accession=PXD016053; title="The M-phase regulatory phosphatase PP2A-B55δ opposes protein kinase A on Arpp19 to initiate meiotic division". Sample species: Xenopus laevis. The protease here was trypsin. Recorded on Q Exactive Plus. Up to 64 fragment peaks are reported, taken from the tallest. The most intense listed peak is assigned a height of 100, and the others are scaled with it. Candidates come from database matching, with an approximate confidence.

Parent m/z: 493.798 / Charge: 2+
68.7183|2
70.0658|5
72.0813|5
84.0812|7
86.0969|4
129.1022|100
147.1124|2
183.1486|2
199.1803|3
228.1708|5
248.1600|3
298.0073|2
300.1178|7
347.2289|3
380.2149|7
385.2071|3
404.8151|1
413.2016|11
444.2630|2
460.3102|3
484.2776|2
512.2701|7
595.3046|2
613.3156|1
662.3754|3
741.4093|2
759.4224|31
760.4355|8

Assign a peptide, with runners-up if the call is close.
VKPSDLVTK
Confidence: very strong

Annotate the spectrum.
Imm-P (70.0658) | Imm-V (72.0813) | Imm-K-NH3 (84.0812) | Imm-L/I (86.0969) | y1-H2O (129.1022) | y1 (147.1124) | b2 (228.1708) | y2 (248.1600) | PSD internal (300.1178) | y3 (347.2289) | y7 2+ (380.2149) | PSDL internal (413.2016) | y8 2+ (444.2630) | y4 (460.3102) | PSDLV internal (512.2701) | PSDLVT internal (613.3156) | y6 (662.3754) | y7-H2O (741.4093) | y7 (759.4224)

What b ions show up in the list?
b2.

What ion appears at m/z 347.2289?
The signal at m/z 347.2289 is annotated y3: the last 3 residues (VTK), charge 1+.

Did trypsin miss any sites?
No site was missed.

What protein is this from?
Cystathionine beta-synthase (cbs.L, Q7ZXW6), residues 469 to 477 (not unique: other genes encoding it, 3).